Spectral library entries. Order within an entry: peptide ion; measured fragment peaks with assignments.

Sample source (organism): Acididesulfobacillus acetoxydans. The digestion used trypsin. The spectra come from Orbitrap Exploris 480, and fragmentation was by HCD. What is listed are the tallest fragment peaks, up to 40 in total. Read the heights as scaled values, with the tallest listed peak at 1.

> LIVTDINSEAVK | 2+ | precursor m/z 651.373
```text
119.512 : 0.03;
120.082 : 0.04;
129.103 : 0.15 <y1-H2O>;
147.114 : 0.07 <y1>;
157.134 : 0.07;
171.114 : 0.05 <internal AV>;
173.129 : 0.06 <internal VT-CO>;
175.120 : 0.04;
185.166 : 0.03 <internal IV-CO>;
199.110 : 0.04;
199.182 : 1.00 <a2>;
201.124 : 0.10 <internal VT>;
213.160 : 0.03 <internal IV>;
227.176 : 0.74 <b2>;
234.147 : 0.03;
288.122 : 0.04 <internal SEA>;
296.125 : 0.04;
298.140 : 0.03 <internal VTD-H2O>;
314.135 : 0.08;
316.152 : 0.04 <internal VTD>;
317.219 : 0.06 <y3>;
326.244 : 0.06 <b3>;
402.164 : 0.03 <internal NSEA>;
529.283 : 0.04 <y10-H2O^2+>;
533.298 : 0.08 <y5>;
558.775 : 0.09;
647.339 : 0.18 <y6>;
731.329 : 0.04;
760.423 : 0.23 <y7>;
803.410 : 0.22;
812.383 : 0.03;
830.390 : 0.07;
875.453 : 0.33 <y8>;
918.442 : 0.05;
976.499 : 0.81 <y9>;
1019.491 : 0.04;
1057.557 : 0.05 <y10-H2O>;
1075.567 : 0.91 <y10>;
1116.545 : 0.05;
1188.660 : 0.07 <y11>
```
Confidence: very strong

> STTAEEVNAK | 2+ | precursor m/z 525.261
```text
101.071 : 0.07;
102.056 : 0.06 <imm(E)>;
116.071 : 0.36;
129.103 : 0.18 <y1-H2O>;
143.082 : 0.34;
145.098 : 0.24 <internal TA-CO>;
147.114 : 0.09 <y1>;
155.083 : 0.08 <internal TA-H2O>;
161.093 : 0.50 <a2>;
171.077 : 0.21 <b2-H2O>;
173.093 : 0.23 <internal TA>;
189.088 : 0.38 <b2>;
201.088 : 0.08 <internal AE>;
218.152 : 0.09 <y2>;
226.120 : 0.09;
254.115 : 0.13;
272.126 : 0.34 <b3-H2O>;
272.173 : 0.13;
290.136 : 0.07 <b3>;
297.158 : 0.06;
315.167 : 0.12 <y3-NH3>;
325.153 : 0.07;
332.194 : 0.27 <y3>;
343.162 : 0.13 <b4-H2O>;
422.217 : 0.26 <y8-H2O^2+>;
431.269 : 0.25;
463.734 : 0.47;
499.251 : 0.05;
507.252 : 0.19;
516.257 : 0.10 <precursor-H2O^2+>;
555.294 : 0.28;
560.306 : 0.44 <y5>;
627.805 : 0.05;
671.339 : 0.10 <y6-H2O>;
672.328 : 0.06 <y6-NH3>;
689.350 : 0.96 <y6>;
715.338 : 0.06;
760.387 : 0.92 <y7>;
843.416 : 0.06;
861.436 : 1.00 <y8>
```
Confidence: very strong

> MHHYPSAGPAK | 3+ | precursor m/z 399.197
```text
104.053 : 0.14 <imm(M)>;
110.072 : 0.14 <imm(H)>;
129.103 : 0.87 <y1-H2O>;
130.087 : 0.10 <y1-NH3>;
136.077 : 0.30 <imm(Y)>;
141.103 : 0.09;
147.113 : 0.16 <y1>;
169.098 : 0.09;
175.120 : 0.14;
222.657 : 0.09;
226.156 : 0.14;
269.109 : 0.08 <b2>;
273.136 : 0.04;
274.188 : 0.09;
275.127 : 0.05;
286.667 : 0.09;
301.132 : 0.06;
314.178 : 0.13 <y7^2+>;
315.205 : 0.09 <y3>;
350.714 : 0.08;
372.226 : 0.18 <y4>;
381.147 : 0.05;
388.158 : 0.09 <b3-H2O>;
391.223 : 0.20;
406.169 : 0.33 <b3>;
441.193 : 0.05 <b8^2+>;
441.693 : 0.06 <b8^2+ isotope>;
443.265 : 0.13 <y5>;
466.186 : 0.12;
530.295 : 0.23 <y6>;
569.228 : 0.11 <b4>;
571.324 : 0.46;
572.326 : 1.00;
572.440 : 0.05;
613.347 : 0.08;
627.350 : 0.17 <y7>;
642.367 : 0.04;
684.385 : 0.14;
701.409 : 0.05;
790.419 : 0.06 <y8>
```
Confidence: very strong